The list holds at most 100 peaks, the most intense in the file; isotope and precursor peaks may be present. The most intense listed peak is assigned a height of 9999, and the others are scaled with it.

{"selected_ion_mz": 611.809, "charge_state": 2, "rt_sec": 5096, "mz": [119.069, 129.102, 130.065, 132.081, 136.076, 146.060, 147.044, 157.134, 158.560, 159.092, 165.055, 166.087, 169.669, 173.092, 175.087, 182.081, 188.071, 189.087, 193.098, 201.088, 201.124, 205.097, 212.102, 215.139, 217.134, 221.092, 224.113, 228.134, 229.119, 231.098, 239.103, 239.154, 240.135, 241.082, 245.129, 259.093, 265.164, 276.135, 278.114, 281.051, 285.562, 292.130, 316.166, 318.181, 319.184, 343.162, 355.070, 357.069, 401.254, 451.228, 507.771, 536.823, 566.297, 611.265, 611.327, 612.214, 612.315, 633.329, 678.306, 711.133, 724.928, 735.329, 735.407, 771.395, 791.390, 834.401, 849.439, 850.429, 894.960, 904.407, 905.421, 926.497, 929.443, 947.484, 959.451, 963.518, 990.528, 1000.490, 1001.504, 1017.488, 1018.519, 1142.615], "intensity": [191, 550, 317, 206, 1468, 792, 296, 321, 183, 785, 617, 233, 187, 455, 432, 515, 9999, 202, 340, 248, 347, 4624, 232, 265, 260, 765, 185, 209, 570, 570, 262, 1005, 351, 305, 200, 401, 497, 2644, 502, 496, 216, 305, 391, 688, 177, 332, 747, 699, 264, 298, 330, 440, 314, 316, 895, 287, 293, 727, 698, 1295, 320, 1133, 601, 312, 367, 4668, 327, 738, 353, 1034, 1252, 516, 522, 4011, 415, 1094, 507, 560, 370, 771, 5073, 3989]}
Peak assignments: 205.097 [y1 +W]; 276.135 [y2 +A]; 678.306 [b5]; 735.329 [b6 +G]; 834.401 [b7 +V]; 947.484 [b8 +I]; 1018.519 [b9 +A]; 240.135 [b2-H2O]; 990.528 [a9]; 136.076 [Y immonium]; 159.092 [W immonium]
Peptide matches:
  KEEYQGVIAW [99%]
PTMs: none; Formula: C57H83N13O17; Calculated monoisotopic mass: 1221.6030 Da; Share of listed intensity explained: 36%; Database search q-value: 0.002; Measured neutral mass: 1221.603 Da

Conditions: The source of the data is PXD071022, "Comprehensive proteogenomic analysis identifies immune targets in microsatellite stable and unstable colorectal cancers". The sample derives from Homo sapiens. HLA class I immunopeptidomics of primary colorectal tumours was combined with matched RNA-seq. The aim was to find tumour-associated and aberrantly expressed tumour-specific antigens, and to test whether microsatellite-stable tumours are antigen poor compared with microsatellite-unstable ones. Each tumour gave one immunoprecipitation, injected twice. Digestion: none; peptides measured without protease treatment. Data acquired on Orbitrap Ascend.